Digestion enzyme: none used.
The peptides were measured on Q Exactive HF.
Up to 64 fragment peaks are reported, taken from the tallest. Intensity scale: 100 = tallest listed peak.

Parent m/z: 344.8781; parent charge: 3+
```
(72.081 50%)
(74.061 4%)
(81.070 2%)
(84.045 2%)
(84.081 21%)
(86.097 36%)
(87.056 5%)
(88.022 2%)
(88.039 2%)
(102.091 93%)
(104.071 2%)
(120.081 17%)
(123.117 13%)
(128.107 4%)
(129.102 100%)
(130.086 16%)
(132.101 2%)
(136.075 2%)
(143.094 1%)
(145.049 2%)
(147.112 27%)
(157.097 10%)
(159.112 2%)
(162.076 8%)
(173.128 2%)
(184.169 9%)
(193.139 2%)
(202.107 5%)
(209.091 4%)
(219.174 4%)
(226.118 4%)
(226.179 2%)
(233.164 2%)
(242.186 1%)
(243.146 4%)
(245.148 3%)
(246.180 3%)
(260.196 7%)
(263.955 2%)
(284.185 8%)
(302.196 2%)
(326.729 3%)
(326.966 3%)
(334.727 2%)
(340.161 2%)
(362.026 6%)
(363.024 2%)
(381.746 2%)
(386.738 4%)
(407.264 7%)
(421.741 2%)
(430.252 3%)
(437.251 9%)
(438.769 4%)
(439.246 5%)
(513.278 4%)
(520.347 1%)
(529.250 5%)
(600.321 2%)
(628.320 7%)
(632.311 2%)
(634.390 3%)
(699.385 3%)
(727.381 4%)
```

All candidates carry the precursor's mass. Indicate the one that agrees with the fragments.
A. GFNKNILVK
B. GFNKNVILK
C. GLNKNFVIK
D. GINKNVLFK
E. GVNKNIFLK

Chosen: E (GVNKNIFLK). The number of matched b and y ions is 3 for A, 3 for B, 3 for C, 3 for D and 10 for E.

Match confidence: 0.99
Peak identities: 72.08 [imm V] | 74.06 [y1++] | 84.08 [imm K-NH3] | 86.10 [imm L/I] | 87.06 [imm N] | 120.08 [imm F] | 129.10 [a2] | 130.09 [y1-NH3] | 147.11 [y1] | 157.10 [b2] | 242.19 [y2-H2O] | 243.15 [a3] | 260.20 [y2] | 381.75 [y6++] | 407.26 [y3] | 430.25 [y7-NH3++] | 438.77 [y7++] | 513.28 [b5] | 520.35 [y4] | 634.39 [y5]